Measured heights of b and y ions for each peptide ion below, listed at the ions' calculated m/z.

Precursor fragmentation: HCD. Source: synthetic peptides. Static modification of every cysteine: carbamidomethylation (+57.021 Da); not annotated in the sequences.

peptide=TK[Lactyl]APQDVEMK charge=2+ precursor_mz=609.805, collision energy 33
moz 147.113, abundance 0.21, annotation y1
moz 278.153, abundance 0.12, annotation y2
moz 302.171, abundance 0.65, annotation b2
moz 357.177, abundance 0.01, annotation b6 2+
moz 373.208, abundance 0.42, annotation b3
moz 407.196, abundance 0.07, annotation y3
moz 423.705, abundance 0.10, annotation y7 2+
moz 459.223, abundance 0.02, annotation y8 2+
moz 506.264, abundance 0.13, annotation y4
moz 621.291, abundance 0.11, annotation y5
moz 749.350, abundance 0.05, annotation y6
moz 846.403, abundance 1.00, annotation y7
moz 917.440, abundance 0.85, annotation y8
moz 941.457, abundance 0.01, annotation b8
moz 1117.556, abundance 0.02, annotation y9

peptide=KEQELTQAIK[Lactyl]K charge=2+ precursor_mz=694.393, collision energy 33
moz 147.113, abundance 0.95, annotation y1
moz 258.145, abundance 0.20, annotation b2
moz 347.229, abundance 1.00, annotation y2
moz 365.193, abundance 0.15, annotation b6 2+
moz 386.203, abundance 0.10, annotation b3
moz 460.313, abundance 0.14, annotation y3
moz 531.350, abundance 0.12, annotation y4
moz 760.456, abundance 0.26, annotation y6
moz 873.540, abundance 0.14, annotation y7
moz 928.473, abundance 0.37, annotation b8
moz 1002.583, abundance 0.19, annotation y8
moz 1041.557, abundance 0.42, annotation b9
moz 1130.642, abundance 0.15, annotation y9
moz 1241.674, abundance 0.21, annotation b10
moz 1259.684, abundance 0.26, annotation y10

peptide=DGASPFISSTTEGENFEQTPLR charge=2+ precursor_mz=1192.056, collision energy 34
moz 175.119, abundance 1.00, annotation y1
moz 331.125, abundance 0.38, annotation b4
moz 385.256, abundance 0.46, annotation y3
moz 688.330, abundance 0.35, annotation b7
moz 1004.516, abundance 0.48, annotation y8
moz 1190.580, abundance 0.67, annotation y10

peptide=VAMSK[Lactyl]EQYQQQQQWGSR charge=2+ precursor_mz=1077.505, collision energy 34
moz 171.113, abundance 0.25, annotation b2
moz 175.119, abundance 0.33, annotation y1
moz 262.151, abundance 0.16, annotation y2
moz 302.153, abundance 0.13, annotation b3
moz 319.172, abundance 1.00, annotation y3
moz 389.185, abundance 0.06, annotation b4
moz 505.252, abundance 0.73, annotation y4
moz 589.301, abundance 0.08, annotation b5
moz 633.310, abundance 0.59, annotation y5
moz 718.344, abundance 0.07, annotation b6
moz 761.369, abundance 0.45, annotation y6
moz 846.403, abundance 0.08, annotation b7
moz 889.427, abundance 0.51, annotation y7
moz 1017.486, abundance 0.68, annotation y8
moz 1145.545, abundance 0.75, annotation y9
moz 1308.608, abundance 0.82, annotation y10
moz 1436.667, abundance 0.60, annotation y11
moz 1565.709, abundance 0.56, annotation y12
moz 1765.825, abundance 0.08, annotation y13
moz 1852.857, abundance 0.07, annotation y14

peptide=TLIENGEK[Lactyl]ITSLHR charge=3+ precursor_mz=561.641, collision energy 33
moz 175.119, abundance 0.38, annotation y1
moz 215.139, abundance 0.83, annotation b2
moz 307.174, abundance 0.02, annotation y5 2+
moz 312.178, abundance 0.21, annotation y2
moz 328.223, abundance 0.03, annotation b3
moz 425.262, abundance 0.10, annotation y3
moz 463.775, abundance 0.05, annotation y7 2+
moz 512.294, abundance 0.32, annotation y4
moz 556.807, abundance 0.16, annotation y9 2+
moz 613.342, abundance 1.00, annotation y5
moz 726.426, abundance 0.57, annotation y6
moz 926.542, abundance 0.26, annotation y7
moz 1055.584, abundance 0.07, annotation y8
moz 1112.606, abundance 0.08, annotation y9

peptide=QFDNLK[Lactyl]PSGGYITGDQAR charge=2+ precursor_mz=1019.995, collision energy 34
moz 175.119, abundance 0.08, annotation y1
moz 276.134, abundance 0.03, annotation b2
moz 374.215, abundance 0.16, annotation y3
moz 505.204, abundance 0.04, annotation b4
moz 546.263, abundance 0.04, annotation y5
moz 618.288, abundance 0.04, annotation b5
moz 647.311, abundance 0.05, annotation y6
moz 760.395, abundance 0.02, annotation y7
moz 818.404, abundance 0.04, annotation b6
moz 923.458, abundance 0.03, annotation y8
moz 980.480, abundance 0.02, annotation y9
moz 1037.501, abundance 0.05, annotation y10
moz 1124.533, abundance 0.03, annotation y11
moz 1221.586, abundance 1.00, annotation y12
moz 1421.702, abundance 0.15, annotation y13
moz 1534.786, abundance 0.02, annotation y14

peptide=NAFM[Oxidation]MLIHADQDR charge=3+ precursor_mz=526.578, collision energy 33
moz 175.119, abundance 0.63, annotation y1
moz 186.087, abundance 0.19, annotation b2
moz 290.146, abundance 0.03, annotation y2
moz 333.156, abundance 0.09, annotation b3
moz 371.167, abundance 0.46, annotation y6 2+
moz 418.204, abundance 0.30, annotation y3
moz 427.709, abundance 0.11, annotation y7 2+
moz 484.251, abundance 0.10, annotation y8 2+
moz 533.231, abundance 0.19, annotation y4
moz 549.772, abundance 0.23, annotation y9 2+
moz 604.269, abundance 0.60, annotation y5
moz 623.289, abundance 0.22, annotation y10 2+
moz 696.824, abundance 0.13, annotation y11 2+
moz 702.308, abundance 0.03, annotation b12 2+
moz 741.327, abundance 1.00, annotation y6
moz 837.400, abundance 0.04, annotation b7
moz 854.411, abundance 0.55, annotation y7
moz 967.496, abundance 0.19, annotation y8
moz 1098.536, abundance 0.20, annotation y9

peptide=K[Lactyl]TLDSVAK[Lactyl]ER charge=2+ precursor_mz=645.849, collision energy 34
moz 175.119, abundance 0.23, annotation y1
moz 302.171, abundance 0.28, annotation b2
moz 304.162, abundance 0.07, annotation y2
moz 381.211, abundance 0.01, annotation y6 2+
moz 415.255, abundance 0.10, annotation b3
moz 504.278, abundance 0.10, annotation y3
moz 530.282, abundance 0.06, annotation b4
moz 575.315, abundance 0.30, annotation y4
moz 617.314, abundance 0.01, annotation b5
moz 674.383, abundance 0.15, annotation y5
moz 761.415, abundance 0.53, annotation y6
moz 876.442, abundance 0.68, annotation y7
moz 989.526, abundance 1.00, annotation y8
moz 1090.574, abundance 0.46, annotation y9

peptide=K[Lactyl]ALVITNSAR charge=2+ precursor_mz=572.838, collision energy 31
moz 175.119, abundance 1.00, annotation y1
moz 272.160, abundance 0.44, annotation b2
moz 333.188, abundance 0.04, annotation y3
moz 385.245, abundance 0.58, annotation b3
moz 484.313, abundance 0.07, annotation b4
moz 548.279, abundance 0.27, annotation y5
moz 661.363, abundance 0.45, annotation y6
moz 760.431, abundance 0.47, annotation y7
moz 812.488, abundance 0.01, annotation b7
moz 873.515, abundance 0.38, annotation y8
moz 899.520, abundance 0.01, annotation b8
moz 944.552, abundance 0.17, annotation y9

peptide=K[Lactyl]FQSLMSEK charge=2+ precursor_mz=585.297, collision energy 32
moz 147.113, abundance 0.78, annotation y1
moz 276.155, abundance 0.33, annotation y2
moz 282.145, abundance 0.04, annotation b4 2+
moz 348.192, abundance 0.49, annotation b2
moz 363.187, abundance 0.59, annotation y3
moz 404.207, abundance 0.02, annotation b6 2+
moz 476.250, abundance 0.31, annotation b3
moz 485.239, abundance 0.03, annotation y8 2+
moz 494.228, abundance 0.39, annotation y4
moz 607.312, abundance 0.23, annotation y5
moz 694.344, abundance 0.84, annotation y6
moz 807.407, abundance 0.08, annotation b6
moz 822.403, abundance 1.00, annotation y7
moz 894.439, abundance 0.01, annotation b7
moz 969.471, abundance 0.60, annotation y8